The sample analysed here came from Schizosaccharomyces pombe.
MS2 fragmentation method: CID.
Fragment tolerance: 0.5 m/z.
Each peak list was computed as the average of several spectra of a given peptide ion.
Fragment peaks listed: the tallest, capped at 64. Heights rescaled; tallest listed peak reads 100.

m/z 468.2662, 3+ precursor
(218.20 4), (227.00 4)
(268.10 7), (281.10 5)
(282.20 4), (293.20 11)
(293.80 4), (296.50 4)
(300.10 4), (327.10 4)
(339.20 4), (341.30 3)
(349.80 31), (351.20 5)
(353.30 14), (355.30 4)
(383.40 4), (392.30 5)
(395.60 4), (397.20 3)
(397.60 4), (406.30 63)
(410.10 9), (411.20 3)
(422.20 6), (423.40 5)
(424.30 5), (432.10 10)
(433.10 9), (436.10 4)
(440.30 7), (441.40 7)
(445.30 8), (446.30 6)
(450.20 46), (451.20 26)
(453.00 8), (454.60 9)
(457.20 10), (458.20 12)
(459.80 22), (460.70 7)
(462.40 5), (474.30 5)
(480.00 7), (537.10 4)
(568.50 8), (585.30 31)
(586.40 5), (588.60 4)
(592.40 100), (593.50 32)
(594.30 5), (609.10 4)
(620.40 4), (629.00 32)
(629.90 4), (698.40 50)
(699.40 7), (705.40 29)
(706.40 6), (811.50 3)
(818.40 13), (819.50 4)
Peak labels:
y2 +AK	218.20
y4 +NI	445.30
y5 +F	592.40
y6 +L	705.40
y6 2+	353.30
y7 +L	818.40
y7 2+	410.10
b4	457.20
b5 +Q	585.30
b5 2+	293.20
b6 +L	698.40
b6 2+	349.80
b7 +L	811.50
b7 2+	406.30
b11 2+	629.00
b5 isotope	586.40
b6 isotope	699.40
y6 isotope	706.40
y7 isotope	819.50
Peptide call: HTAFQLLFNIAK
Posterior probability: 99%
Theoretical neutral mass: 1401.7769 Da
Matched intensity: 55%
Bonds covered: 7 of 11
Protein: Putative ribosomal RNA-processing protein 12 (rrp12, Q9C0X8)
Order taken from the database: H1-F4, N9-I10